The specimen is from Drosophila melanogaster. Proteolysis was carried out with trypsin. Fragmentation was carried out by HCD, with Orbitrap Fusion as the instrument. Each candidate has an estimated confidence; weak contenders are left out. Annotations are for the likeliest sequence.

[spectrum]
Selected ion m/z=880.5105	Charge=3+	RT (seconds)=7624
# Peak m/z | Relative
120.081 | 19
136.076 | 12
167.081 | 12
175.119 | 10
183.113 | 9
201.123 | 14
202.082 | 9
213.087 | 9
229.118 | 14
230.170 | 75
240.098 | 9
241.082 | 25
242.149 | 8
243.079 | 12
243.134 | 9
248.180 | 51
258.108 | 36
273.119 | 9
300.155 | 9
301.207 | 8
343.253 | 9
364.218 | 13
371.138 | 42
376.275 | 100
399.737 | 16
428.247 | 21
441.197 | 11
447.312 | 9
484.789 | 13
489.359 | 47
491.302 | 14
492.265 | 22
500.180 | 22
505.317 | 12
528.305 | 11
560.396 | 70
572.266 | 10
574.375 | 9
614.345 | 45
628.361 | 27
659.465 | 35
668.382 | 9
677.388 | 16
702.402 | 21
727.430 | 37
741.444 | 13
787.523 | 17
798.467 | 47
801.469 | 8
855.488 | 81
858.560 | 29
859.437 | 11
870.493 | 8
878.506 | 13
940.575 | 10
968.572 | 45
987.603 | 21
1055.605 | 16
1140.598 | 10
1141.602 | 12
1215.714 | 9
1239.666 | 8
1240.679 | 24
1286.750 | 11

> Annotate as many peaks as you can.
376.275 -> y1 +K[TMT6plex]; 489.359 -> y2 +L; 560.396 -> y3 +A; 659.465 -> y4 +V; 787.523 -> y5 +Q; 858.560 -> y6 +A; 987.603 -> y7 +E; 1215.714 -> y9 +DL; 1286.750 -> y10 +A; 301.207 -> b1 +[TMT6plex]-A; 614.345 -> b5; 727.430 -> b6 +I; 798.467 -> b7 +A; 855.488 -> b8 +G; 968.572 -> b9 +I; 1055.605 -> b10 +S; 1240.679 -> b12 +GQ; 940.575 -> a9; 183.113 -> IS-H2O internal; 201.123 -> IS internal; 229.118 -> DL internal; 242.149 -> QI internal; 243.134 -> LE internal; 273.119 -> SGQ internal; 300.155 -> LAD internal; 230.170 -> cleaved tag

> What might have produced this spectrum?
[TMT6plex]-AAGGQIAGISGQLADLEAQVALK[TMT6plex]
Certainty: 0.99
Other contenders: none found

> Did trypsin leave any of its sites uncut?
There are none.

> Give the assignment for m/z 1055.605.
m/z 1055.605 is identified as b10, representing the first 10 residues (AAGGQIAGIS), charge 1+.

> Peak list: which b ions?
b1, b5, b6, b7, b8, b9, b10 and b12.